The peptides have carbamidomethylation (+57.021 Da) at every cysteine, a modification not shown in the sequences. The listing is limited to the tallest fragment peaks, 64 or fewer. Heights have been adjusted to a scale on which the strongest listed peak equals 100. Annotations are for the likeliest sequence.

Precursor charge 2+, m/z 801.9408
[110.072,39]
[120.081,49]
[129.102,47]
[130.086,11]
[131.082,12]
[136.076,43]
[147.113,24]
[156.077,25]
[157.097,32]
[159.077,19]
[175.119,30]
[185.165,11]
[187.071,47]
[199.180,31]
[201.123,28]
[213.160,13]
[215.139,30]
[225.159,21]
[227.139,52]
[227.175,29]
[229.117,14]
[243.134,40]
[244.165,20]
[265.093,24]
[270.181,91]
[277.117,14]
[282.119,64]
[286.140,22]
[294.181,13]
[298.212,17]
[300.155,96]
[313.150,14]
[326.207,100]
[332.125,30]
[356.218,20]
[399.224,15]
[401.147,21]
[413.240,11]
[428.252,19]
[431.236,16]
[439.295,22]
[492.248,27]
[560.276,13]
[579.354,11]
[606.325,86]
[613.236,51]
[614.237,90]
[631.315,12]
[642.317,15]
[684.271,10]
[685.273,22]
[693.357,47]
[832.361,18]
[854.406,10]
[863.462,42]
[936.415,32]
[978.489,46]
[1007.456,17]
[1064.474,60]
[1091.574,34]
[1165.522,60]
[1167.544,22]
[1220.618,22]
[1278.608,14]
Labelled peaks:
imm(F): 120.081
a2: 129.102
y1-NH3: 130.086
y1: 147.113
b2: 157.097
b3: 270.181
IDG internal: 286.140
y2: 294.181
PSQ internal: 313.150
LLE internal: 356.218
IDGL internal: 399.224
y4-NH3: 492.248
y5: 606.325
y6: 693.357
y8: 863.462
y9: 978.489
y10: 1091.574
y11: 1220.618
Possible identities: {"GVLLEIDGLSPSQFK": "99%"}
Modified residues: none | Theoretical neutral mass: 1601.8665 Da | Precursor mass error: +0.4 ppm | Cleavages seen: 10 of 14 | Neutral mass: 1601.867 Da | Order taken from the database: G1-V2, G8-L9, P11-Q13

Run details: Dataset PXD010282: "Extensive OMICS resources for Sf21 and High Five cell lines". The study's record names Spodoptera frugiperda and Trichoplusia ni. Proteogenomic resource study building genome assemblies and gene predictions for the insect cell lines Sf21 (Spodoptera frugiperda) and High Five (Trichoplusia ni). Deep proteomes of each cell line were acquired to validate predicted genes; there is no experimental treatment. Experimental condition: strain: Sf21; material: cells; extract: tryptic peptides, high pH reversed-phase prefractionated; method: MaxQuant Andromeda peak list, HCD FTMS. Enzymatic digestion was performed using trypsin. Charge deconvolution was applied to those fragments whose charge was readable.